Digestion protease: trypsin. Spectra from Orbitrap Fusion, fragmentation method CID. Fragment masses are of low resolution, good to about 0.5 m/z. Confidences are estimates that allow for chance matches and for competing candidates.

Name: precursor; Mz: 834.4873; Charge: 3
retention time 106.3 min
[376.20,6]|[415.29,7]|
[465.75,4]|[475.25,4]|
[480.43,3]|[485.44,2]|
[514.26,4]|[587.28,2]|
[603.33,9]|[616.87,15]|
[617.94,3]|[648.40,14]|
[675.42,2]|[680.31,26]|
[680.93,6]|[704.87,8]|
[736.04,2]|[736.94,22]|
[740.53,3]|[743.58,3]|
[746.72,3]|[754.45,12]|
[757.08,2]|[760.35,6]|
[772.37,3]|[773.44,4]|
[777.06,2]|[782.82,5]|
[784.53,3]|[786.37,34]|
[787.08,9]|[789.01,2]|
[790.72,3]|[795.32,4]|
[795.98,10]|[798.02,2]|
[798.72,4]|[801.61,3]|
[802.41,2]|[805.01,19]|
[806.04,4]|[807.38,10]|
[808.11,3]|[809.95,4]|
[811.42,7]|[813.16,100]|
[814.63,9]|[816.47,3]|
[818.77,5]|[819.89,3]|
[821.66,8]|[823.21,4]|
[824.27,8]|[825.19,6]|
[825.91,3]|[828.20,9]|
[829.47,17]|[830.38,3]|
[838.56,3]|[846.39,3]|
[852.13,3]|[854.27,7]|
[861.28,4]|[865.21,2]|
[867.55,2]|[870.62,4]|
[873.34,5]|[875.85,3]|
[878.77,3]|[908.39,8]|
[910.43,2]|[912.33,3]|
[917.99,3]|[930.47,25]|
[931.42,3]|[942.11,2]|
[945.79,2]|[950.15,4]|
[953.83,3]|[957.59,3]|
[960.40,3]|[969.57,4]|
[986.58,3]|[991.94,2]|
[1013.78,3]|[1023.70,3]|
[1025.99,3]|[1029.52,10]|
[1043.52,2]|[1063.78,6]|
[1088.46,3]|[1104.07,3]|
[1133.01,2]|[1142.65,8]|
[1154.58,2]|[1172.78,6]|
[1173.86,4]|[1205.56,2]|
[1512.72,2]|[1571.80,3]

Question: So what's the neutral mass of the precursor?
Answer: In daltons, 2500.440, from (m/z − 1.00728) × 3.

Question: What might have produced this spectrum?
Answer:
  [TMT6plex]-WK[TMT6plex]PVGM[Oxidation]ADLVTPEQVK[TMT6plex], 99%

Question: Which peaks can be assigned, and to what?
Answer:
y(1): 376.20
y(2): 475.25
y(3): 603.33
b(8)^2: 680.31
b(9)^2: 736.94
b(2): 773.44
b(10)^2: 786.37
y(13)-H2O^2: 807.38
y(5)-H2O: 811.42
y(13)^2: 816.47
y(5): 829.47
y(5) isotope: 830.38
b(3): 870.62
y(6): 930.47
y(6) isotope: 931.42
b(4): 969.57
y(7): 1029.52
y(15)^2: 1043.52
y(8): 1142.65
b(10): 1571.80

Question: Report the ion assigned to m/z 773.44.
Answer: m/z 773.44: b(2), the first 2 residues (WK), charge 1+.

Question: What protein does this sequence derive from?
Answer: Auxilin (DNAJC6, O75061), residues 851 to 866.